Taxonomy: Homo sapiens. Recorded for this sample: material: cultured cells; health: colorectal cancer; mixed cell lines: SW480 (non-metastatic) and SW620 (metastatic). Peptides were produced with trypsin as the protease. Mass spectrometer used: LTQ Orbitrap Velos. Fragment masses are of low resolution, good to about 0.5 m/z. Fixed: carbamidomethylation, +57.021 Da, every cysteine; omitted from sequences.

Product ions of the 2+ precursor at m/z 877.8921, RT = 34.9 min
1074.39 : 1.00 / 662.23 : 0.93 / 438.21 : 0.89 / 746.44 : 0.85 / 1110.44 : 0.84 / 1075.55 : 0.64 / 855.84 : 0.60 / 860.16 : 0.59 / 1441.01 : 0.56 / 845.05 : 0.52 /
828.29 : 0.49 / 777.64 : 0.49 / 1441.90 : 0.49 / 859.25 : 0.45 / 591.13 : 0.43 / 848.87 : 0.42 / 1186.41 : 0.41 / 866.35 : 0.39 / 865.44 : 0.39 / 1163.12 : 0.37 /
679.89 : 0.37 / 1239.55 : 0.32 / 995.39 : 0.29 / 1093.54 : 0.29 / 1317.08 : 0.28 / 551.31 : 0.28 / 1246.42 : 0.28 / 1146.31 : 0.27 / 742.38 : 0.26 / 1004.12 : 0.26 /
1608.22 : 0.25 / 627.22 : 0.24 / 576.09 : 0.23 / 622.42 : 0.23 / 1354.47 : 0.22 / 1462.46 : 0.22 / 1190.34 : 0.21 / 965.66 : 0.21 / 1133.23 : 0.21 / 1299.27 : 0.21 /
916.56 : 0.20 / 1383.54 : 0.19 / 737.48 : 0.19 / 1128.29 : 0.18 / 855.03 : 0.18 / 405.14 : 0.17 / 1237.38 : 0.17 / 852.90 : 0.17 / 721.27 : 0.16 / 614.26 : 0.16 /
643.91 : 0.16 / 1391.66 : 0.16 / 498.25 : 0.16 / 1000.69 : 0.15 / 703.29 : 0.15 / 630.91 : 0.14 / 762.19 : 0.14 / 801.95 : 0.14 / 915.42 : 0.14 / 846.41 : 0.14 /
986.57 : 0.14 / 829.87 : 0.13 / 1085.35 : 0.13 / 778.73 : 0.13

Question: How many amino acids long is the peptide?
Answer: 15 residues in total.

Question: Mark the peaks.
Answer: 438.21 y3 +YQK | 551.31 y4 +L | 622.42 y5 +A | 866.35 y7 +DE | 995.39 y8 +E | 1110.44 y9 +D | 1239.55 y10 +E | 1354.47 y11 +D | 721.27 y12^2 +S | 1133.23 b10 | 627.22 b6-H2O | 1186.41 b11-H2O | 1462.46 b13-H2O | 498.25 b5-H2O or y8^2

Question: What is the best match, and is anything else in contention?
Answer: EAISDEDEDEALYQK (confidence 99%)

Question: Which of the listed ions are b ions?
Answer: b10.

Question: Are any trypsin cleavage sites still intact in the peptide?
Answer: None present.